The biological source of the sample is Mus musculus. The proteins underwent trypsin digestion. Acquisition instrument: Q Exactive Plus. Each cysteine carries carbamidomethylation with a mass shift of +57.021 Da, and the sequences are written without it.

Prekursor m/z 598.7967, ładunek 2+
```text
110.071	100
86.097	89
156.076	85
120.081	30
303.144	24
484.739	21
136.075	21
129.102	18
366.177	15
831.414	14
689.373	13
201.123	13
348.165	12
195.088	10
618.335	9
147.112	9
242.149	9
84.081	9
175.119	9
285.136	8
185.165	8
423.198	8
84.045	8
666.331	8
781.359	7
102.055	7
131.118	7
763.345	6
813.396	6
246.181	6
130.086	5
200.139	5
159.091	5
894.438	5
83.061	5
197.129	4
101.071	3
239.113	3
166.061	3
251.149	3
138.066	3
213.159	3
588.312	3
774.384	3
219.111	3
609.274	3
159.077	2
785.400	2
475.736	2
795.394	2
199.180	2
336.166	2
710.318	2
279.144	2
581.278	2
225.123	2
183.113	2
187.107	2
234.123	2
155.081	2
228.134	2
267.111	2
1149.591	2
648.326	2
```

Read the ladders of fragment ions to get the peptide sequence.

The neutral mass is 1195.579 Da for the 2+ precursor at m/z 598.7967.

In the y series, reading runs from the C-terminus and begins at water plus a proton (19.018):
y1 156.076: +137.058 = H
y2 303.144: +147.068 = F
y? 588.312: +285.168 = residues left unassigned
y? 774.384: +186.072 = W
y? 831.414: +57.030 = G
From the final y ion to the full peptide (MH+): 365.17 = residues left unassigned

Take a proton (1.007) as the start and read the b series from the N-terminus:
b? 366.177: +365.170 = residues left unassigned
b? 423.198: +57.021 = G
b? 609.274: +186.076 = W
b? 710.318: +101.044 = T
b? 781.359: +71.041 = A
b? 894.438: +113.079 = L/I
Remaining mass between the last b ion and MH+ - H2O: 284.14 = a gap consistent with F + H

These singly charged ions give only part of the sequence: <365.170>GWTALFH. Leu and Ile weigh the same, so both are written L.

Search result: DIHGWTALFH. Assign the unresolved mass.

DIH weighs 365.170, for the gap of 365.170.
Its calculated mass is 1195.577 Da, and the precursor gives 1195.579.

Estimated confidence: 0.99
What each peak is: Imm-L/I = 86.097, Imm-H = 110.071, Imm-F = 120.081, y1-H2O = 138.066, y1 = 156.076, Imm-W = 159.091, int HG = 195.088, a2 = 201.123, int IH = 251.149, y2-H2O = 285.136, y2 = 303.144, b3-H2O = 348.165, b3 = 366.177, b4 = 423.198, y8-H2O^2+ = 475.736, y8^2+ = 484.739, a5 = 581.278, y5 = 588.312, b5 = 609.274, b6 = 710.318, b7-H2O = 763.345, y6 = 774.384, b7 = 781.359, y7-H2O = 813.396, y7 = 831.414, b8 = 894.438